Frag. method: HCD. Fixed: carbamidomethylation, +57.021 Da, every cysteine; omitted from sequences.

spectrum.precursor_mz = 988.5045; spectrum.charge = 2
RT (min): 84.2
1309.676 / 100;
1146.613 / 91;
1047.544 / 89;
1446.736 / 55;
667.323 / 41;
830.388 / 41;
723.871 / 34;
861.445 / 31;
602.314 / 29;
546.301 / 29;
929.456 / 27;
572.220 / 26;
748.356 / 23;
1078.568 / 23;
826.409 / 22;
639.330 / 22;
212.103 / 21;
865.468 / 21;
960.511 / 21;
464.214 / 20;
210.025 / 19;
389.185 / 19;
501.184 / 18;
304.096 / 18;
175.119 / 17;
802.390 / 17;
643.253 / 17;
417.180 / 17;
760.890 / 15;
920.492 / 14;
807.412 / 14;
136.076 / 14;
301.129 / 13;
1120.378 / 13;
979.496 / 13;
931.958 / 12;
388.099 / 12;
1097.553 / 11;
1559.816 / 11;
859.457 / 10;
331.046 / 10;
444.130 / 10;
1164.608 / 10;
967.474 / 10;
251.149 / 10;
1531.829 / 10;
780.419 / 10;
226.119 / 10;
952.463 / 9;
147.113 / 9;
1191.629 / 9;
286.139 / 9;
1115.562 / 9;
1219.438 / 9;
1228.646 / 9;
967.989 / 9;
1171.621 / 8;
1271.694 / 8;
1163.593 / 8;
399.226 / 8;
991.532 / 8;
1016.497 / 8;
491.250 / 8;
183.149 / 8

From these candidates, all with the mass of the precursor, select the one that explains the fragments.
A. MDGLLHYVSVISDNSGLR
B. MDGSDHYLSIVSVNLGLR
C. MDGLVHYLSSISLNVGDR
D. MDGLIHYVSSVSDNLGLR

A
The matched b and y ions number 21 for A, 3 for B, 10 for C and 16 for D.

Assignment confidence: 99%
Labelled peaks: y1 at 175.119, y5 at 546.301, y7 at 748.356, y8 at 861.445, y9 at 960.511, y10 at 1047.544, y11 at 1146.613, y12 at 1309.676, y13 at 1446.736, y13 2+ at 723.871, y14 at 1559.816, y14 2+ at 780.419, y16 2+ at 865.468, b3 at 304.096, b4 at 417.180, b6 at 667.323, b7 at 830.388, b8 at 929.456, b9 at 1016.497, b10 at 1115.562, b11 at 1228.646, b10-H2O at 1097.553, a4 at 389.185, a6 at 639.330, a7 at 802.390, prec-H2O 2+ at 979.496, int. LH at 251.149, int. DGL at 286.139, int. HY at 301.129, int. DGLL at 399.226, imm(Y) at 136.076